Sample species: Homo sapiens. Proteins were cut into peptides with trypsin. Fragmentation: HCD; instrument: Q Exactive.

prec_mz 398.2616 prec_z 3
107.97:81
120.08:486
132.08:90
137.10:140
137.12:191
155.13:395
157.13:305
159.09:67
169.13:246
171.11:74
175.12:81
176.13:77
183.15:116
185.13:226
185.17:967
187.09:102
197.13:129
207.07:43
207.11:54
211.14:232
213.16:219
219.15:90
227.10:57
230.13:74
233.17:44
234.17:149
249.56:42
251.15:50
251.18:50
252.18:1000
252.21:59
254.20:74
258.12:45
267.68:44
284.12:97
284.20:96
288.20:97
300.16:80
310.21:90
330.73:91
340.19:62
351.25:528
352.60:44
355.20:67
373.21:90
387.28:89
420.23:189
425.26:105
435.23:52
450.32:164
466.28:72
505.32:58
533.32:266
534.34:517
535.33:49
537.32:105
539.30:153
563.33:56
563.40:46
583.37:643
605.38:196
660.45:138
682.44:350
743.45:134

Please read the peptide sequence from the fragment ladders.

The precursor at m/z 398.2616, charge 3+, has a neutral mass of 1191.763 Da.

y ions: C-terminus first, starting mass water plus a proton (19.018):
y1 155.13: +136.11 = K(+8.01)
y2 254.20: +99.07 = V
y3 351.25: +97.05 = P
y4 450.32: +99.07 = V
y5 563.40: +113.08 = L/I
y6 660.45: +97.05 = P
From: last y ion; to: whole peptide (MH+); difference: 532.32 = a gap (residues unknown)

The b series is read from the N-terminus and starts from a proton (1.007):
b? 420.23: +419.22 = a gap (residues unknown)
b? 533.32: +113.09 = L/I
b? 743.45: +210.13 = a gap that may be L/I + P (this step gives no order)

Sequence with mass gaps: <gap 419.22>LPLVPVK[Label:13C(6)15N(2)]. L is written for L/I.

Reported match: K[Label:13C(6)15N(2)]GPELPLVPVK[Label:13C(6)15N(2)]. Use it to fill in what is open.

K[Label:13C(6)15N(2)]GPE accounts for the 419.22 gap (calc. 419.226).
Total: 1191.756 Da calculated, 1191.763 Da from the precursor.

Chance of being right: 99%
Identified fragments:
155.13: y(1)
254.20: y(2)
351.25: y(3)
176.13: y(3)^2+
450.32: y(4)
563.40: y(5)
660.45: y(6)
330.73: y(6)^2+
387.28: y(7)^2+
420.23: b(4)
533.32: b(5)
743.45: b(7)
137.12: y(1)-18
505.32: a(5)
284.12: internal GPE
310.21: internal PLV
340.19: internal PEL